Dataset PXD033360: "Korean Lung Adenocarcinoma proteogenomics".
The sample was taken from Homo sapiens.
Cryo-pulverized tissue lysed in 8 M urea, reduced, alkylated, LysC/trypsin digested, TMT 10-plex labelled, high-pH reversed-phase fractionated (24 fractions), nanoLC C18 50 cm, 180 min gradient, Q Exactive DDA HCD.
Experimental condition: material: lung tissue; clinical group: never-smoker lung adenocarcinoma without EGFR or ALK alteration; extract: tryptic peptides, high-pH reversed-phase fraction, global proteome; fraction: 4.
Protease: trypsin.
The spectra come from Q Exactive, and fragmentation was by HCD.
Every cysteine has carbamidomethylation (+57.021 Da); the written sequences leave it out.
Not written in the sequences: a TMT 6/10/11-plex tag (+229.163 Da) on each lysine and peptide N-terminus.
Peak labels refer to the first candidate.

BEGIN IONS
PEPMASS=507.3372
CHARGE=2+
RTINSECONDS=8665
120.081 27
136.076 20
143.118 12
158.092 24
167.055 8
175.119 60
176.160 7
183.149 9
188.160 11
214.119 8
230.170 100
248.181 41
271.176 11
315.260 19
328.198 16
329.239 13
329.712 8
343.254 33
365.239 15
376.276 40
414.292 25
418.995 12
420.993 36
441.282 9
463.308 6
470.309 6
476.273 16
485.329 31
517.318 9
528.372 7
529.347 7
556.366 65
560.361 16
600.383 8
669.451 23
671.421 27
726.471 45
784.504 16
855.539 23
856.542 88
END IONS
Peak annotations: 175.119 y1 | 529.347 y5 | 600.383 y6 | 671.421 y7 | 343.254 b1 | 414.292 b2 | 485.329 b3 | 556.366 b4 | 669.451 b5 | 726.471 b6 | 158.092 y1-NH3 | 271.176 y2-NH3 | 328.198 y3-NH3 | 441.282 y4-NH3 | 315.260 a1 | 528.372 a4 | 214.119 internal AAA | 230.170 tag ion
Candidate: LAAALGIR, tentative, 50%; else IAAALGLR, tentative, 50%
The I/L forms fit the peaks equally well.
Measured neutral mass: 1012.660 Da